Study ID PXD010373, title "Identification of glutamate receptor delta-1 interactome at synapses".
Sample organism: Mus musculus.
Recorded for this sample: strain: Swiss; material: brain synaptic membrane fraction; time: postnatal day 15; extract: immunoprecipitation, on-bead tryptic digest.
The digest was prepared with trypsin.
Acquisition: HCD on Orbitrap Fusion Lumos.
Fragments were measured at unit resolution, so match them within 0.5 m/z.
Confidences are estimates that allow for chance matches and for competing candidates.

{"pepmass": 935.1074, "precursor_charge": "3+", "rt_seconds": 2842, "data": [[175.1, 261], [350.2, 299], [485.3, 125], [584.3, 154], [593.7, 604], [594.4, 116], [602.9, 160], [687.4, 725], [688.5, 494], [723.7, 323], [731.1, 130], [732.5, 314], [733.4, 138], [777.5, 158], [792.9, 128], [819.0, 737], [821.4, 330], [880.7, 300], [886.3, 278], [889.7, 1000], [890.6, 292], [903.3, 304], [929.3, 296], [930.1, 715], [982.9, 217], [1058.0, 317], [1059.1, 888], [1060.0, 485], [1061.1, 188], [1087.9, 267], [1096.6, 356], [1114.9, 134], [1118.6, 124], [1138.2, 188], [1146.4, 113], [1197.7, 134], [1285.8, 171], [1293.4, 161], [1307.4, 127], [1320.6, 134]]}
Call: FSDYVEVADAQDYDRRADKPWTR 90%
Mods: none; Molecular formula: C123H179N35O41; Precursor error: +0.2 ppm; Backbone bonds with an ion: 9 of 22; Source protein: Phosphatase and actin regulator 1 (Phactr1, Q2M3X8); Location: 522-544; Precursor neutral mass: 2802.300 Da; Residues whose order the peaks leave open: S2-D3, E6-V7, A8-D9, A10-D12, Y13-D18, K19-T22
Interpreted peaks:
| m/z | ion |
|---|---|
| 175.1 | y1 |
| 350.2 | b3 |
| 485.3 | a4 |
| 593.7 | y14+++ or y9++ |
| 687.4 | y5 |
| 732.5 | y11++ |
| 819.0 | y20+++ |
| 886.3 | y22+++ |
| 889.7 | y14++ |
| 929.3 | precursor-H2O+++ |
| 982.9 | y16++ |
| 1059.1 | b18++ |
| 1096.6 | y18++ |
| 1146.4 | y19++ |